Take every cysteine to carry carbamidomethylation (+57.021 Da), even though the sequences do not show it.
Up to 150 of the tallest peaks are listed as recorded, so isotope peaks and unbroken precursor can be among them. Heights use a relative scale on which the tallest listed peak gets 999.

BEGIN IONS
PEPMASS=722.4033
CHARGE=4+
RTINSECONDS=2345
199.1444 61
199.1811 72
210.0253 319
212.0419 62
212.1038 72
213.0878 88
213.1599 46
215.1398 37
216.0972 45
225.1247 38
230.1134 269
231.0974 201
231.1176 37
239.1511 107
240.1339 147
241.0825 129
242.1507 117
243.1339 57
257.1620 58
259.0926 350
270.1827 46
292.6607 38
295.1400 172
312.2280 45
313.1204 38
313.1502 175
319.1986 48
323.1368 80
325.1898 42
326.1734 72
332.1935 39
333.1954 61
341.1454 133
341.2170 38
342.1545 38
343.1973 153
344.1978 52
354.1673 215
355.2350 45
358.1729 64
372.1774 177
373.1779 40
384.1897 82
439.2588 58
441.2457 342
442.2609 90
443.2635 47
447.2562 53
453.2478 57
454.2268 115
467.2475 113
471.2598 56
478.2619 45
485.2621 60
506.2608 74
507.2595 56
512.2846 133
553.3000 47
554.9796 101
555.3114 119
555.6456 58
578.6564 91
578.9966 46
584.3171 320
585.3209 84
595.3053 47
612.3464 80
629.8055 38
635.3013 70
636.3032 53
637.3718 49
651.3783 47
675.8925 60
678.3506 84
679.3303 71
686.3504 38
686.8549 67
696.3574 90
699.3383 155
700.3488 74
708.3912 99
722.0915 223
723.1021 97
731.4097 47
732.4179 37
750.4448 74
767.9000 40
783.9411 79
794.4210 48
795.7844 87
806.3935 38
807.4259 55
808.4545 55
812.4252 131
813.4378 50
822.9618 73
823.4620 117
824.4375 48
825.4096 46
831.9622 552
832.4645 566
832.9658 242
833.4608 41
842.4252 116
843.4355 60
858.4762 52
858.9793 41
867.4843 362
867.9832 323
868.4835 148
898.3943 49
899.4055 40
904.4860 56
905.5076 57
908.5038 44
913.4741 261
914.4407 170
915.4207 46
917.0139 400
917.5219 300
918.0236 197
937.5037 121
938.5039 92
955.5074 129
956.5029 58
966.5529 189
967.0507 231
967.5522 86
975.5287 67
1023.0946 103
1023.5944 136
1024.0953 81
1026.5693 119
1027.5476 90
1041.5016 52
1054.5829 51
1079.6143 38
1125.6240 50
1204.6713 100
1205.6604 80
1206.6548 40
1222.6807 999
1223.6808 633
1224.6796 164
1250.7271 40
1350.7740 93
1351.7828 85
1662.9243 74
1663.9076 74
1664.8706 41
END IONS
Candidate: EELLQTQLVVAPSQKPVITIDHQATK (0.99)
Precursor error: -0.7 ppm
Bonds covered: 18 of 25
Organism: Arabidopsis thaliana
Observed mass: 2885.584 Da
Marked peaks: int VV (199.1444); int QT-H2O (212.1038); int LV (213.1599); int IT (215.1398); int SQ (216.0972); int EL-H2O (225.1247); int QT (230.1134); a2+ (231.0974); int QT iso1 (231.1176); b2-H2O+ (241.0825); int LQ (242.1507); int EL (243.1339); int QK (257.1620); b2+ (259.0926); int VVA (270.1827); y5++ (292.6607); int PSQ-H2O (295.1400); int LVV (312.2280); int PSQ (313.1502); y3+ (319.1986); int LQT-H2O (325.1898); int QLV (341.2170); int LQT (343.1973); int LQT iso1 (344.1978); b3-H2O+ (354.1673); int LLQ (355.2350); int QTQ (358.1729); b3+ (372.1774); b3+ iso1 (373.1779); int APSQ (384.1897); int PSQK (441.2457); y4+ (447.2562); b4-H2O+ (467.2475); int LQTQ (471.2598); b4+ (485.2621); y15+++ (554.9796); y15+++ iso1 (555.3114); y15+++ iso2 (555.6456); y16+++ (578.6564); y5+ (584.3171); y5+ iso1 (585.3209); b5-H2O+ (595.3053); int PSQKPV (637.3718); y12++ (675.8925); b6-H2O+ (696.3574); y6+ (699.3383); y13-NH3++ (731.4097); y7-H2O+ (794.4210); y7+ (812.4252); y15-H2O++ (822.9618); y15-H2O++ iso1 (823.4620); b7-NH3+ (825.4096); y15++ (831.9622); y15++ iso1 (832.4645); y15++ iso2 (832.9658); y15++ iso3 (833.4608); b7+ (842.4252); b7+ iso1 (843.4355); y16-H2O++ (858.4762); y16-H2O++ iso1 (858.9793); y16++ (867.4843); y16++ iso1 (867.9832); y16++ iso2 (868.4835); y17-NH3++ (908.5038); y8+ (913.4741); y17++ (917.0139); y17++ iso1 (917.5219); y17++ iso2 (918.0236); b8-H2O+ (937.5037); b8-H2O+ iso1 (938.5039); b8+ (955.5074); b8+ iso1 (956.5029); y18++ (966.5529); y18++ iso1 (967.0507); y18++ iso2 (967.5522); y19++ (1023.0946); y19++ iso1 (1023.5944); y19++ iso2 (1024.0953); y9+ (1026.5693); b9+ (1054.5829); y10+ (1125.6240); y11-H2O+ (1204.6713); y11+ (1222.6807); y11+ iso1 (1223.6808); y11+ iso2 (1224.6796); y12+ (1350.7740); y12+ iso1 (1351.7828); y15+ (1662.9243)

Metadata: The sample originates from Arabidopsis thaliana. The sample: strain: Col-0; material: seedlings; time: 2 weeks old. Enzyme used for proteolysis: trypsin. Mass spectrometer: Q Exactive. Fragmentation method: HCD.